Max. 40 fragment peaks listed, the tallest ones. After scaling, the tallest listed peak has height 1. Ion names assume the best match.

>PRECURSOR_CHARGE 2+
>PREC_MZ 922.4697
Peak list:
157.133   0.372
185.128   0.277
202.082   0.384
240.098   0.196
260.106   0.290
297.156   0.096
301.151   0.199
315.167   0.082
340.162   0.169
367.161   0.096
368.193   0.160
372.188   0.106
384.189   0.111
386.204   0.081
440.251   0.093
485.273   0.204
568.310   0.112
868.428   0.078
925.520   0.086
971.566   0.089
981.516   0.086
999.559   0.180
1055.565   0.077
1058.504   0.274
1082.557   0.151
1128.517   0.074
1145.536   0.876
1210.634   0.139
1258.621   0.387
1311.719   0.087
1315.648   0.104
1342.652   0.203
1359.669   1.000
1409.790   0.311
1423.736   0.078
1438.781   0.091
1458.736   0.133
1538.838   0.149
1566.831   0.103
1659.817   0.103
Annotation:
1359.669 → y12
1145.536 → y10
1258.621 → y11
202.082 → internal-SN
157.133 → a2
260.106 → y2-H2O
185.128 → b2
1058.504 → y9
485.273 → b5
1342.652 → y12-NH3
301.151 → internal-SNV
999.559 → b10
340.162 → internal-PNQ
368.193 → b4-H2O
1538.838 → a15
1458.736 → y13
568.310 → b6-H2O
1566.831 → b15
1659.817 → y15
297.156 → internal-ISN-H2O
971.566 → a10
315.167 → internal-ISN
386.204 → b4
1128.517 → y10-NH3
Ranked matches:
1. AISNVTISGRPNQVEQM | 99%
Modifications: none
Chemical formula: C76H130N24O27S
Theoretical neutral mass: 1842.9258 Da
Precursor mass error: -0.5 ppm
Cleavages seen: 8 of 16
Measured neutral mass: 1842.925 Da
Stretches of unproven order: A1-I2, S3-N4, G9-R10, P11-E15, Q16-M17

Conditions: Sample organism: Caenorhabditis elegans. The sample: strain: syp-4::ha(ie29); gfp::cosa-1(meIs8); genotype: HA-tagged SYP-4, GFP-tagged COSA-1; material: meiotic nuclei from germline; time: young adult (48 hours after L1); medium: peptone-enriched nematode growth medium with E. coli OP50; treatment: bait: anti-HA antibody (SYP-4::HA); extract: anti-HA immunoprecipitation, in-gel digestion. Enzyme: chymotrypsin.